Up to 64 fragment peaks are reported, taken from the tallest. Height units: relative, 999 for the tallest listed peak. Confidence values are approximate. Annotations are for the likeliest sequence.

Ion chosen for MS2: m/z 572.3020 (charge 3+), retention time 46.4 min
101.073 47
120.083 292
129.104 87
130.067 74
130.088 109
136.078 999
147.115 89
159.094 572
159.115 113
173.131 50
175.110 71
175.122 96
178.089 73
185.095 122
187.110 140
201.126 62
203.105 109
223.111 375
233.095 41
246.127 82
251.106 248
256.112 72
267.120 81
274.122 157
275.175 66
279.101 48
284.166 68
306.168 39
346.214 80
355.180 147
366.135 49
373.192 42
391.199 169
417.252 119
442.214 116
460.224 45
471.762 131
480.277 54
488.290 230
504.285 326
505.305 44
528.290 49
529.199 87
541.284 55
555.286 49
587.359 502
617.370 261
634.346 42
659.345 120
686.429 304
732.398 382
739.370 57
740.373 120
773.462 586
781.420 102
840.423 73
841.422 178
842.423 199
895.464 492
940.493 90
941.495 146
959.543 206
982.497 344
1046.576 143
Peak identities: 147.115 is y1 +K; 159.115 is y3²⁺ +GI; 505.305 is y5 +ST; 634.346 is y6 +E; 781.420 is y7 +F; 659.345 is b7; 129.104 is y1-H2O; 130.088 is y1-NH3; 201.126 is y4-NH3²⁺; 101.073 is imm Q; 120.083 is imm F
Putative IDs:
* KADTSGVFQFESTGIK, probability 90%
Modifications: none | Calculated mass: 1713.8574 Da | Precursor mass error: +15.6 ppm | Intensity explained: 11% | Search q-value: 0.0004

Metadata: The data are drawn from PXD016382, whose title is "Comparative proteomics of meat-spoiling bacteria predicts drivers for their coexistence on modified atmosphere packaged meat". The sample: material: bacterial cells; medium: meat simulation medium; time: exponential growth phase. Proteins were cut into peptides with trypsin. MS/MS on Q Exactive HF-X, fragmentation by HCD.